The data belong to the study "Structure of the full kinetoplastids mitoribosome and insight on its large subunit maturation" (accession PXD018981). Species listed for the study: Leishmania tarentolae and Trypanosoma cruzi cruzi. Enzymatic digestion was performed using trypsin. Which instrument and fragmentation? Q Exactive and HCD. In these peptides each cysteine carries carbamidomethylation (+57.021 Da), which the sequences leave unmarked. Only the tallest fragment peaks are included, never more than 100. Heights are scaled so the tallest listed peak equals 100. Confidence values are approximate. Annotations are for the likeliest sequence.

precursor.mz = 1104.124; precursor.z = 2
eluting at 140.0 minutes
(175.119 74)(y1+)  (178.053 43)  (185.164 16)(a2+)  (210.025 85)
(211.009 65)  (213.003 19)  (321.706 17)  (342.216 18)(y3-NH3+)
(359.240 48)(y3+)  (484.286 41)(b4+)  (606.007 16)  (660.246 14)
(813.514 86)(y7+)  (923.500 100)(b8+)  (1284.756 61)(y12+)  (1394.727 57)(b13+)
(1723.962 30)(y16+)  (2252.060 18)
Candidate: IVDRPQVDSGVLDLVLEAIR (prob. 90%)
Modified residues: none; Chemical formula: C97H167N27O31; Monoisotopic mass: 2206.2321 Da; Matched intensity: 66%; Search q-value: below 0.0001; From protein: Uncharacterized protein (LtaPh_2706400, A0A640KK59); Residues: 599-618; Taxon: Leishmania tarentolae; Precursor neutral mass: 2206.233 Da